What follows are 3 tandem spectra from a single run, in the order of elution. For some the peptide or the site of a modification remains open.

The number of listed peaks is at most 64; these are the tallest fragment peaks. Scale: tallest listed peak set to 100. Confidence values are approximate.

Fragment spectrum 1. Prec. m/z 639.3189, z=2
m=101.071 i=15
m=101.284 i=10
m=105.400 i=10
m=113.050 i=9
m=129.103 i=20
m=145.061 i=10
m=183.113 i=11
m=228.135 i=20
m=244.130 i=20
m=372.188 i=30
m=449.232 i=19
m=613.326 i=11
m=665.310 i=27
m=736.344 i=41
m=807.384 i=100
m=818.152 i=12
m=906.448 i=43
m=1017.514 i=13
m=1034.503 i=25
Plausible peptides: no confident match

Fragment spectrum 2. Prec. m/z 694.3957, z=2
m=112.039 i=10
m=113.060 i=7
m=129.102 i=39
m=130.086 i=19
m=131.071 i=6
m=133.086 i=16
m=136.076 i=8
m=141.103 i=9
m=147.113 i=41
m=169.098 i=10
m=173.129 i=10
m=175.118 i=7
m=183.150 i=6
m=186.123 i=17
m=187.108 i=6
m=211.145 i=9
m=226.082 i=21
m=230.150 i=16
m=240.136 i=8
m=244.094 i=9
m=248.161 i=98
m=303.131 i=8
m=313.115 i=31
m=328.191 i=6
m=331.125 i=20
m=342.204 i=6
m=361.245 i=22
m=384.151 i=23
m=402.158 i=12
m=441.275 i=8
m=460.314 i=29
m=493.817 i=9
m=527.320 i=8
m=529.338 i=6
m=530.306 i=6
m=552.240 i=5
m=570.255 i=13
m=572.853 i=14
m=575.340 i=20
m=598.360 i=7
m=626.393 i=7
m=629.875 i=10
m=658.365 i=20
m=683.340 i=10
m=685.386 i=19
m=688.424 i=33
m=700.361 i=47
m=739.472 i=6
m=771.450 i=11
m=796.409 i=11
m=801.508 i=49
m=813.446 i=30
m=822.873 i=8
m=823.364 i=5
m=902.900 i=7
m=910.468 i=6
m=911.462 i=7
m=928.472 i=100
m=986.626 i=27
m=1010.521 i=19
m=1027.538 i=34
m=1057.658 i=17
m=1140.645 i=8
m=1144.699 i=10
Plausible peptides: no confident match

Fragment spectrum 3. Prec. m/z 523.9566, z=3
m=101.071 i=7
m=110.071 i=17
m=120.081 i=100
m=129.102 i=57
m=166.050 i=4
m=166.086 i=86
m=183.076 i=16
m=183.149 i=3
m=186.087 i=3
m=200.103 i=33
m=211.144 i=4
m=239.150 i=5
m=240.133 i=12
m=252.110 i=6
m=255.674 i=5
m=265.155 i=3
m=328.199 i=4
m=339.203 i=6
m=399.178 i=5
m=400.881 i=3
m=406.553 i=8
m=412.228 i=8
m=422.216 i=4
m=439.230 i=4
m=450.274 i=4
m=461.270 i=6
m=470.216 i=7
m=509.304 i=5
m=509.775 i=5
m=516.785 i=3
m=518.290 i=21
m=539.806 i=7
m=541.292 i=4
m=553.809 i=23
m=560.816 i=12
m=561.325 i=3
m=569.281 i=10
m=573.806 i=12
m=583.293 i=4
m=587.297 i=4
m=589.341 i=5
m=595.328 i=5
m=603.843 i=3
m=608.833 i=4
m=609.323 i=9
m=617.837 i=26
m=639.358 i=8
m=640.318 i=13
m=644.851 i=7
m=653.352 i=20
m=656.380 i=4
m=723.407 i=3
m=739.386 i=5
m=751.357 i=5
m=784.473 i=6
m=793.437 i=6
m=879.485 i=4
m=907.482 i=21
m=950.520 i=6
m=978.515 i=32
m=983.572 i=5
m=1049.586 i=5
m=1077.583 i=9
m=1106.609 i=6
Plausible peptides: unknown

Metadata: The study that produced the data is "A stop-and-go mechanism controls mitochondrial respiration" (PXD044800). Sample source (organism): Saccharomyces cerevisiae. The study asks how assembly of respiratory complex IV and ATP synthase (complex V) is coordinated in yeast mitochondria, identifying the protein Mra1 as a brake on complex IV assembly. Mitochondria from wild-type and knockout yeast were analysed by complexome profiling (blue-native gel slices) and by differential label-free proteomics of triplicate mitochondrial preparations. The peptides come from proteins digested with trypsin. The instrument used was Orbitrap Exploris 480.